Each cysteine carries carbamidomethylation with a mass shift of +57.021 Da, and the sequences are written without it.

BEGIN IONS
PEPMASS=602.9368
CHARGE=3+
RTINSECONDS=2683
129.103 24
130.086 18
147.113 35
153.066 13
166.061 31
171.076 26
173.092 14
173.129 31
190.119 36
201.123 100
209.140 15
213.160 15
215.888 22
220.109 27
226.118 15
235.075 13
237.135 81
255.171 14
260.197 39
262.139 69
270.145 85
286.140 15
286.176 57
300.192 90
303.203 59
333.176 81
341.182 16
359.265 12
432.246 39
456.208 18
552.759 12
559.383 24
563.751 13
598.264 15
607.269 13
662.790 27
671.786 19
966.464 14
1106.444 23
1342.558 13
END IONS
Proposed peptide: VHTVRDEECSELSM(ox)V
How sure: 80%
Competing matches: none in contention
Measured neutral mass: 1805.789 Da
Explained peaks: 201.123 y2-CH4SO, 237.135 b2, 662.790 b11-H2O++, 671.786 b11++, 598.264 b10-H2O++, 209.140 a2, 966.464 b8, 563.751 b9++, 1342.558 b11, 607.269 b10++

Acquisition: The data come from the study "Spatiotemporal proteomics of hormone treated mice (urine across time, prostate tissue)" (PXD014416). Species: Mus musculus. Recorded for this sample: material: urine; treatment: untreated (before hormone pellet); time: 0 weeks. The digestion used trypsin. Note that the data were acquired on Q Exactive with HCD fragmentation.